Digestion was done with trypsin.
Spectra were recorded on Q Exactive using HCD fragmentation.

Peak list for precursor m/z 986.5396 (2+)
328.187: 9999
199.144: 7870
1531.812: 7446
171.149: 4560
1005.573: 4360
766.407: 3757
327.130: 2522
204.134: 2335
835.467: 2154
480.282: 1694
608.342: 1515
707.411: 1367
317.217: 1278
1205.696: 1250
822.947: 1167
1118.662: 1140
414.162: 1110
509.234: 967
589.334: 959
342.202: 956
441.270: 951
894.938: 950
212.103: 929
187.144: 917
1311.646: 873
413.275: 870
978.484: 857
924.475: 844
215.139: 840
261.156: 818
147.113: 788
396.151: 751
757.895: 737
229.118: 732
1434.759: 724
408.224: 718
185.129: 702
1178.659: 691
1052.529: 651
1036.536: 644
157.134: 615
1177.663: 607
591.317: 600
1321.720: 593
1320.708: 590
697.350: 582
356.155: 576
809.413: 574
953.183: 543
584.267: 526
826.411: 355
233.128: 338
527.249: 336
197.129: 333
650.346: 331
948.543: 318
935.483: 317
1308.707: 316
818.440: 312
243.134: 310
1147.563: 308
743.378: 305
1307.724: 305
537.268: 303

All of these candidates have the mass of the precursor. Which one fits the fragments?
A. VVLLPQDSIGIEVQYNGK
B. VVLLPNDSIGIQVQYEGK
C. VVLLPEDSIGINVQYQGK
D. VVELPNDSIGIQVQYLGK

Choose D, VVELPNDSIGIQVQYLGK. How many b and y ions does each candidate match? 3 for A, 3 for B, 3 for C and 19 for D.

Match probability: 99%
Labelled peaks: 147.113: y1, 204.134: y2, 317.217: y3, 480.282: y4, 608.342: y5, 707.411: y6, 835.467: y7, 948.543: y8, 1005.573: y9, 1118.662: y10, 1205.696: y11, 1320.708: y12, 1434.759: y13, 1531.812: y14, 766.407: y14++, 822.947: y15++, 199.144: b2, 328.187: b3, 441.270: b4, 591.317: y5-NH3, 818.440: y7-NH3, 757.895: y14-NH3++, 171.149: a2, 413.275: a4, 212.103: int. PN, 215.139: int. EL-CO, 229.118: int. VE, 243.134: int. EL, 327.130: int. PND, 342.202: int. VEL, 414.162: int. PNDS, 527.249: int. PNDSI, 584.267: int. PNDSIG, 1321.720: y12 isotope